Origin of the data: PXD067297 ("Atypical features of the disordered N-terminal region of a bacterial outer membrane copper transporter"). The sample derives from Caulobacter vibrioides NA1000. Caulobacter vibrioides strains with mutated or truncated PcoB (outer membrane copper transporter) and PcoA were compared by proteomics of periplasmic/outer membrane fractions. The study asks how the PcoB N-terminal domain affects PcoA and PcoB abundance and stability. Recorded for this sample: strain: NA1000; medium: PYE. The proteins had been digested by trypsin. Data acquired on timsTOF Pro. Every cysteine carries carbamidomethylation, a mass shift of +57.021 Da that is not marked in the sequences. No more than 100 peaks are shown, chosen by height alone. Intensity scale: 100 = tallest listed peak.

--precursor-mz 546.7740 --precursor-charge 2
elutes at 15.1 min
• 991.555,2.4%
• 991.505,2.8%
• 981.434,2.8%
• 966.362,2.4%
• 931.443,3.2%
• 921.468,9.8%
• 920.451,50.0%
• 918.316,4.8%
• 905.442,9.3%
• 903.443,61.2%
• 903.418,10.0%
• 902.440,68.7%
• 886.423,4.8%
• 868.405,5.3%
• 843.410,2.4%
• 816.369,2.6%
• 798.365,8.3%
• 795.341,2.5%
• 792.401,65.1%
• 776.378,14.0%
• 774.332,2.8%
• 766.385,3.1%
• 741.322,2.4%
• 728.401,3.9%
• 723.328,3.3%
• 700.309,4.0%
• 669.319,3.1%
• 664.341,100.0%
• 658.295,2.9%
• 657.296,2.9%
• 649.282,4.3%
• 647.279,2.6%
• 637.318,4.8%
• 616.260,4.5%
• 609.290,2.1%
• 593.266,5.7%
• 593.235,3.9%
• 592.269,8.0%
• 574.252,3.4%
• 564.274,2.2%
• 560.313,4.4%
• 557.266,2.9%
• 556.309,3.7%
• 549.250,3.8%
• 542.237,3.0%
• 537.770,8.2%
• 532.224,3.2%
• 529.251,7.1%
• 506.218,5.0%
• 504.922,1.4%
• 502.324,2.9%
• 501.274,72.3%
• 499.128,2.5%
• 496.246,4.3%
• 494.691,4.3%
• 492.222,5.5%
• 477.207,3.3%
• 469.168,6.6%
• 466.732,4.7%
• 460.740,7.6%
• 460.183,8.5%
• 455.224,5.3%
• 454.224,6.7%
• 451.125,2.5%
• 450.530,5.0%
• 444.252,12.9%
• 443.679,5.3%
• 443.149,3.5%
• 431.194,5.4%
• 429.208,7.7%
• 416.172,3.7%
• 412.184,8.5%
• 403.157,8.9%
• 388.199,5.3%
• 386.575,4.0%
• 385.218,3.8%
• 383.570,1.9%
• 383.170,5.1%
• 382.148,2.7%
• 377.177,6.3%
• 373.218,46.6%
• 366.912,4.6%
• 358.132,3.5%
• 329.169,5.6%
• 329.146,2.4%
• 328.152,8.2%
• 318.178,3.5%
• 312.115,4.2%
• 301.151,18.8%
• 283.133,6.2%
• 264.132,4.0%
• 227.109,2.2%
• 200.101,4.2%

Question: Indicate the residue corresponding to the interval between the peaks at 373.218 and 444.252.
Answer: The difference is 71.034, which corresponds to alanine (A), residue mass 71.037.

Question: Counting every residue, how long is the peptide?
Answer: Number of residues: 10.

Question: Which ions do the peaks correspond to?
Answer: 200.101 [AQ internal] | 301.151 [b3] | 373.218 [y3] | 412.184 [b4-NH3] | 429.208 [b4] | 444.252 [y4] | 460.740 [y8 2+] | 477.207 [QQYG internal] | 496.246 [y9 2+] | 501.274 [y5] | 537.770 [p-H2O 2+] | 564.274 [a5] | 574.252 [b5-H2O] | 592.269 [b5] | 649.282 [b6] | 664.341 [y6] | 792.401 [y7] | 902.440 [y8-H2O] | 903.418 [y8-NH3] | 903.443 [y8-H2O isotope] | 920.451 [y8] | 991.505 [y9]

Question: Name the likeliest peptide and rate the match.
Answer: TAQQYGAPTR 0.99